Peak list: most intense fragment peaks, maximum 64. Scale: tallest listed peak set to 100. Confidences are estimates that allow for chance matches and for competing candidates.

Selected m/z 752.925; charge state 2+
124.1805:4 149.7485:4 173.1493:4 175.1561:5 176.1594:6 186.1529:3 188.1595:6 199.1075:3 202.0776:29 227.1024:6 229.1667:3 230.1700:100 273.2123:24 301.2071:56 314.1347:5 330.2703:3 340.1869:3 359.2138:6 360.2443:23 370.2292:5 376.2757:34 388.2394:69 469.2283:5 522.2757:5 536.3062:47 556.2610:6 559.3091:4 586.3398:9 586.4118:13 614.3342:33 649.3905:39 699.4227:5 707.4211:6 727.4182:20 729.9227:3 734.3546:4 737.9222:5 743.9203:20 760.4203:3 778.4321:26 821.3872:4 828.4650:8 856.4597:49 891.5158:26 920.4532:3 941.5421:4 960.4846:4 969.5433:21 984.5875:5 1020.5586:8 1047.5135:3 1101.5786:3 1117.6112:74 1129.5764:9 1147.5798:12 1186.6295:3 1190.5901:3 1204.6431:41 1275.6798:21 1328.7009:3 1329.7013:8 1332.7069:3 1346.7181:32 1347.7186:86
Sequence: [+229.1629]-ASPELEIC[+57.0215]K[+229.1629]
How sure: 99%
PTMs: a TMT 6/10/11-plex tag on the N-terminus, carbamidomethylation on C8 and a TMT 6/10/11-plex tag on K9
Molecular formula: C60[13C]8H115N13[15N]2O20S
Share of listed intensity explained: 72%
From protein: Long-chain fatty acid--CoA ligase (EU348_03695, A0A411DJ28)
Position in protein: 157-165
Labelled peaks:
124.1805 4 none
149.7485 4 none
173.1493 4 none
175.1561 5 none
176.1594 6 none
186.1529 3 none
188.1595 6 none
199.1075 3 internal PE-CO
202.0776 29 none
227.1024 6 internal PE
229.1667 3 none
230.1700 100 tag ion
273.2123 24 a1
301.2071 56 b1
314.1347 5 internal SPE
330.2703 3 none
340.1869 3 internal PEL
359.2138 6 none
360.2443 23 a2
370.2292 5 b2-H2O
376.2757 34 y1
388.2394 69 b2
469.2283 5 internal PELE
522.2757 5 none
536.3062 47 y2
556.2610 6 none
559.3091 4 y7++
586.3398 9 a4
586.4118 13 none
614.3342 33 b4
649.3905 39 y3
699.4227 5 a5
707.4211 6 none
727.4182 20 b5
729.9227 3 none
734.3546 4 none
737.9222 5 none
743.9203 20 p-H2O++
760.4203 3 y4-H2O
778.4321 26 y4
821.3872 4 none
828.4650 8 a6
856.4597 49 b6
891.5158 26 y5
920.4532 3 none
941.5421 4 none
960.4846 4 none
969.5433 21 b7
984.5875 5 none
1020.5586 8 y6
1047.5135 3 none
1101.5786 3 a8
1117.6112 74 y7
1129.5764 9 b8
1147.5798 12 none
1186.6295 3 y8-H2O
1190.5901 3 none
1204.6431 41 y8
1275.6798 21 none
1328.7009 3 none
1329.7013 8 none
1332.7069 3 none
1346.7181 32 none
1347.7186 86 none

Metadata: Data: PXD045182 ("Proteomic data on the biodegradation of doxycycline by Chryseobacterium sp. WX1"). Organism of origin: Chryseobacterium sp. P567. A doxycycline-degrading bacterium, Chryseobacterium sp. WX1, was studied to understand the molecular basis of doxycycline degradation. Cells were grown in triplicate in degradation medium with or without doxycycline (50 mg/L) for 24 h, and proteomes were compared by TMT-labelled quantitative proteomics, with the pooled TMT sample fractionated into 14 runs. Sample conditions: strain: WX1; material: cells; time: 24 h; medium: doxycycline degradation medium. The peptides result from digestion with trypsin. Spectra were acquired by HCD fragmentation; the instrument was Orbitrap Exploris 480.